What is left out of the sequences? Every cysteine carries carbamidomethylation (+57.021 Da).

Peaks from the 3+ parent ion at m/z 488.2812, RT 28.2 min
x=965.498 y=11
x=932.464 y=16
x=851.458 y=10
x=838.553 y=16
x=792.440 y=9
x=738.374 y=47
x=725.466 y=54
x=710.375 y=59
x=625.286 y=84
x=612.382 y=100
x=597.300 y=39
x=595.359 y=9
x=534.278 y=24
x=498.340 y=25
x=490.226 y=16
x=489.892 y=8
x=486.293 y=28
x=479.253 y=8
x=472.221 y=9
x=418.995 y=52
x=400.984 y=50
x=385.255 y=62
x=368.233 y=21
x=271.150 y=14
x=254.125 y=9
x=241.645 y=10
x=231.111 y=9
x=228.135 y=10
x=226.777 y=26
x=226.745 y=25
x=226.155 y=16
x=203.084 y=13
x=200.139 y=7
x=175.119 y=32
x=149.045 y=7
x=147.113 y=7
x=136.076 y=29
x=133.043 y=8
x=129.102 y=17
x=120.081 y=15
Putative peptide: NRPPCILNIPLR
Chance of being right: 99%
Not ruled out: -
Mods: only the fixed ones
Molecular formula: C64H111N21O16S
Calculated monoisotopic mass: 1461.8238 Da
Bond coverage: 7 of 11
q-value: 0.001
Precursor neutral mass: 1461.822 Da
Cleavage: one end was not made by the enzyme
What each peak is:
ion	m/z
y1+ +R	175.119
y3+ +PL	385.255
y4+ +I	498.340
y5+ +N	612.382
y6+ +L	725.466
y7+ +I	838.553
b2+ +NR	271.150
b5+ +PPC	625.286
b6+ +I	738.374
b7+ +L	851.458
b8+ +N	965.498
y3-NH3+	368.233
y5-NH3+	595.359
b2-NH3+	254.125
a6+	710.375
internal LN-CO	200.139
internal LN	228.135
immonium C(cam)	133.043

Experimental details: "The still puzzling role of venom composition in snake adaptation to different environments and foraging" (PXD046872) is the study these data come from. Experimental condition: material: venom (pooled per species); extract: in-solution tryptic digest (FASP); setting: wild-caught, Amazon rainforest. The protease here was trypsin. The experiment used Orbitrap Exploris 480 as its mass spectrometer.